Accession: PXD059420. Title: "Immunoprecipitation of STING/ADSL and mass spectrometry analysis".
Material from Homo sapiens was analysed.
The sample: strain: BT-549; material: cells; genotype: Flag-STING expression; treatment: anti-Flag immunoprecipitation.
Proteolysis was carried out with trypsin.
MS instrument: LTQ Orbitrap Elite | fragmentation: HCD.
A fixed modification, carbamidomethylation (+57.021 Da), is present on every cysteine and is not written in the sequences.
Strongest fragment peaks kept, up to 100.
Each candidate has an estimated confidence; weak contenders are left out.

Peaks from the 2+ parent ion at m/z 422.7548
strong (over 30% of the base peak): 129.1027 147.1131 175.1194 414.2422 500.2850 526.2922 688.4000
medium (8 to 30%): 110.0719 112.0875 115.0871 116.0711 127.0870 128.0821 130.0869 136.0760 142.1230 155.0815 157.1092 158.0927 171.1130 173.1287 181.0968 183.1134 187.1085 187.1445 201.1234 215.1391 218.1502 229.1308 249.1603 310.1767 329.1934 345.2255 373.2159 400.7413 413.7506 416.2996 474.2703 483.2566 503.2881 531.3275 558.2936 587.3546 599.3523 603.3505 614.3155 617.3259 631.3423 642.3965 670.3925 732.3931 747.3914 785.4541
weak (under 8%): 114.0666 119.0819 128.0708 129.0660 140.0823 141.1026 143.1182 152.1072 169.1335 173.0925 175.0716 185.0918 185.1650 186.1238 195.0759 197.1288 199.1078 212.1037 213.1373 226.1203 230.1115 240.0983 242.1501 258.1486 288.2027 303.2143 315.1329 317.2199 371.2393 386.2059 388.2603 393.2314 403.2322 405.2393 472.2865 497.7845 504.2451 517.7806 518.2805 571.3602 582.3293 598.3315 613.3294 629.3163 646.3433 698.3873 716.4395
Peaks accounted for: 175.12 is y1 +R | 345.23 is y3 +VA | 474.27 is y4 +E | 587.35 is y5 +L | 688.40 is y6 +T | 371.24 is b3 +RTL | 500.29 is b4 +E | 599.35 is b5 +V | 670.39 is b6 +A | 157.11 is y1-H2O | 158.09 is y1-NH3 | 229.13 is y2-NH3 | 483.26 is b4-NH3 | 582.33 is b5-NH3 | 472.29 is a4 | 571.36 is a5 | 642.40 is a6 | 413.75 is parent-H2O^2 | 414.24 is parent-NH3^2 | 112.09 is imm. R-NH3
Ranked matches: {"RTLEVAR": "very high, 99%"}
Elemental formula: C35H65N13O11
Calculated monoisotopic mass: 843.4926 Da
Precursor mass error: +2.8 ppm
Intensity explained: 33%
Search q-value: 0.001
Measured neutral mass: 843.495 Da
Stretches of unproven order: none